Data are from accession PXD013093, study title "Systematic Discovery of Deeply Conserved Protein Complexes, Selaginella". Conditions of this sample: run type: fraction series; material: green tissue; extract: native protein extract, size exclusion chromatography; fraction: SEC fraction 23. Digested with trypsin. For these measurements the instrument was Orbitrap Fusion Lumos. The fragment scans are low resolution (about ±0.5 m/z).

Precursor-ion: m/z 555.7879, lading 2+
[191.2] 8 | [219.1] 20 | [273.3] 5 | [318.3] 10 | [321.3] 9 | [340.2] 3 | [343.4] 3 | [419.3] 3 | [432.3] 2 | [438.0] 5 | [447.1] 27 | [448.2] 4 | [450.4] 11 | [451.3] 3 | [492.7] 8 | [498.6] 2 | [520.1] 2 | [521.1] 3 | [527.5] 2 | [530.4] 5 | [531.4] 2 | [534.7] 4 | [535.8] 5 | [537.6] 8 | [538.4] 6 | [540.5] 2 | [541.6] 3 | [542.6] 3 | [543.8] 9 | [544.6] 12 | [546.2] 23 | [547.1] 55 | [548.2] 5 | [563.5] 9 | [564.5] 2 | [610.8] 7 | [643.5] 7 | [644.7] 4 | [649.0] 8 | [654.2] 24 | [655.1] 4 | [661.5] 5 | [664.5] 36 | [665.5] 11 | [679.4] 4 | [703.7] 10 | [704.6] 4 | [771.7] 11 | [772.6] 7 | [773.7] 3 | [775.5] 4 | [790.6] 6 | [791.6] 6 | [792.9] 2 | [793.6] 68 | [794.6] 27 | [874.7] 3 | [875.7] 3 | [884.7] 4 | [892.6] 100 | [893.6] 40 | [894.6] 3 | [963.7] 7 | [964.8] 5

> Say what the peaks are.
mz,ion
191.2,a2+
219.1,b2+
318.3,b3+
321.3,y3+
419.3,a4+
432.3,y4-H2O+
447.1,y8++
450.4,y4+
451.3,y4+ M+1
530.4,b5-H2O+
531.4,b5-H2O+ M+1
547.1,p-H2O++
563.5,y5+
564.5,y5+ M+1
643.5,b6-H2O+
644.7,b6-H2O+ M+1
661.5,b6+
664.5,y6+
665.5,y6+ M+1
775.5,y7-H2O+
790.6,b7+
793.6,y7+
794.6,y7+ M+1
892.6,y8+
893.6,y8+ M+1
963.7,y9+
964.8,y9+ M+1

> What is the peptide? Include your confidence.
FAVETIESSK 0.99

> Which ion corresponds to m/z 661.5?
The m/z 661.5 peak is b6+, meaning the first 6 residues (FAVETI), charge 1+.

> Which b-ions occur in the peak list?
b2, b3, b6 and b7.

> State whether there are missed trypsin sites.
No missed sites.

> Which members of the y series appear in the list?
y3, y4, y5, y6, y7, y8 and y9.